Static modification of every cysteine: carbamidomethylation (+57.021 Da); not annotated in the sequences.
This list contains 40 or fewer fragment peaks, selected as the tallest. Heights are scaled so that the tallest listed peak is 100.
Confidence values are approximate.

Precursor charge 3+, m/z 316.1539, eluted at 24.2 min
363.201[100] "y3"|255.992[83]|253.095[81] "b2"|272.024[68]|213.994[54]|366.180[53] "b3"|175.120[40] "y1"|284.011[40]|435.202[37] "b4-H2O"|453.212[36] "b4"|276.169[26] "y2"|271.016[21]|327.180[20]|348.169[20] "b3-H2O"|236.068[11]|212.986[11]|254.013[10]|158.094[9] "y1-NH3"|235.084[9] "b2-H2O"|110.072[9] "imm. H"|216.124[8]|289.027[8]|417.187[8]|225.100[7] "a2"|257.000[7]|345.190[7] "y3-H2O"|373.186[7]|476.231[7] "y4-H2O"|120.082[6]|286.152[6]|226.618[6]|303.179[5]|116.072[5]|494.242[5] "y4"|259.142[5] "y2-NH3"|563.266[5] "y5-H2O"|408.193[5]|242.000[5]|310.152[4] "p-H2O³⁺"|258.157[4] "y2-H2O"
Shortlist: {"DHLSMSTR": "almost certain"}
PTMs: none
Formula: C37H63N13O14S
Precursor error: +6.4 ppm
Intensity explained: 54%
Bonds covered: 6 of 7
Protein match: Lipocalin-15 (LCN15, Q6UWW0)
Measured neutral mass: 945.440 Da

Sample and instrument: Sample origin: Homo sapiens. Cleavage enzyme: trypsin. Fragmentation mode: HCD.